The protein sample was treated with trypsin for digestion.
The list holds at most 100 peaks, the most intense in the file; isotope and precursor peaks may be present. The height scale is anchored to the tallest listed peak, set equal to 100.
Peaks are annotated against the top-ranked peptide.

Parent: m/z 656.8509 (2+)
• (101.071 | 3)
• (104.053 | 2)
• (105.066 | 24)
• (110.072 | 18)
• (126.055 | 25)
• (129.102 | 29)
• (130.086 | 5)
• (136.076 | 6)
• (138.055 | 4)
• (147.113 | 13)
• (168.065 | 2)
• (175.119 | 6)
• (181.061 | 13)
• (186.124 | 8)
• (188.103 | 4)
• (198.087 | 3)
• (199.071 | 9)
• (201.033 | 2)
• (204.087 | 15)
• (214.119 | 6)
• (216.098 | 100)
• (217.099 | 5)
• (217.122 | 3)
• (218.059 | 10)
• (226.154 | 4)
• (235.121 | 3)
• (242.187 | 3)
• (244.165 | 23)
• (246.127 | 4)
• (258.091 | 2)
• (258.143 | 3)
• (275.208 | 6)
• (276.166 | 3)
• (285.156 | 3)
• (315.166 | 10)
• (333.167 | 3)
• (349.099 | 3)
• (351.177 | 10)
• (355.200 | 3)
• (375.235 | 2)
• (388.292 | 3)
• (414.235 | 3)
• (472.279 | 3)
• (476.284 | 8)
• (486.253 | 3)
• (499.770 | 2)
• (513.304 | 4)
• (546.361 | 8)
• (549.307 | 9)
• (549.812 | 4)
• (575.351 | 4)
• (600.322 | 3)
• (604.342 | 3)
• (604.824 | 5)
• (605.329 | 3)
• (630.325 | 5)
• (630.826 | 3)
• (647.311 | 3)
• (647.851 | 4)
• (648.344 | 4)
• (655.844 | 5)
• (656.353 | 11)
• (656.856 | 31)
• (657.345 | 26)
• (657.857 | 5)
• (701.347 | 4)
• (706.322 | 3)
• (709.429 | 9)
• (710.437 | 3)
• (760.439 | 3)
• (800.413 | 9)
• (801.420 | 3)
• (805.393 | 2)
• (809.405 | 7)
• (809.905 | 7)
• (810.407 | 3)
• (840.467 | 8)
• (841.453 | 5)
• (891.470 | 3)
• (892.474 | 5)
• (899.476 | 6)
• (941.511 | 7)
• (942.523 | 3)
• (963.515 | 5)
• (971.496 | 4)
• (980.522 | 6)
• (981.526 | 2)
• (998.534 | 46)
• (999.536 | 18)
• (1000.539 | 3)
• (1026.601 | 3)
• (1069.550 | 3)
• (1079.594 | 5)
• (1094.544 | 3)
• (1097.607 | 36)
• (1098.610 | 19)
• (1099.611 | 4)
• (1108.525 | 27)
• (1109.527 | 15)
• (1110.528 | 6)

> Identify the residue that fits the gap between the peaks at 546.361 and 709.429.
Difference 163.068, in line with tyrosine (Y) (residue mass 163.063).

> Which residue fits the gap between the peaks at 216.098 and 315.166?
The two peaks differ by 99.068; this matches valine (V), residue mass 99.068.

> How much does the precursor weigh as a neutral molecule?
It comes to 1311.687 Da, via (m/z − 1.00728) × 2.

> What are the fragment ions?
- y1, 147.11
- y2, 275.21
- y3, 388.29
- y5, 546.36
- y6, 709.43
- y7, 840.47
- y8, 941.51
- y9, 998.53
- y9^2, 499.77
- y10, 1097.61
- y10^2, 549.31
- b2, 216.10
- b3, 315.17
- y1-18, 129.10
- y1-17, 130.09
- y9-18, 980.52
- y10-18, 1079.59
- y11-17^2, 604.82
- b2-18, 198.09
- b2-17, 199.07
- a2, 188.10
- precursor-18^2, 647.85
- precursor-17^2, 648.34
- int LK, 242.19
- int VGT, 258.14
- int QVG, 285.16
- immonium Q, 101.07
- immonium M, 104.05
- immonium Y, 136.08
- b2 M+1, 217.10
- y10^2 M+1, 549.81
- y11-17^2 M+1, 605.33
- y6 M+1, 710.44
- y9-18 M+1, 981.53
- y9 M+1, 999.54
- y9 M+2, 1000.54
- y10 M+1, 1098.61
- y10 M+2, 1099.61

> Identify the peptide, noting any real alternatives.
* SQVGTMYGTLKK [99%]

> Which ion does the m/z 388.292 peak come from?
The m/z 388.292 peak is y3, meaning the last 3 residues (LKK), charge 1+.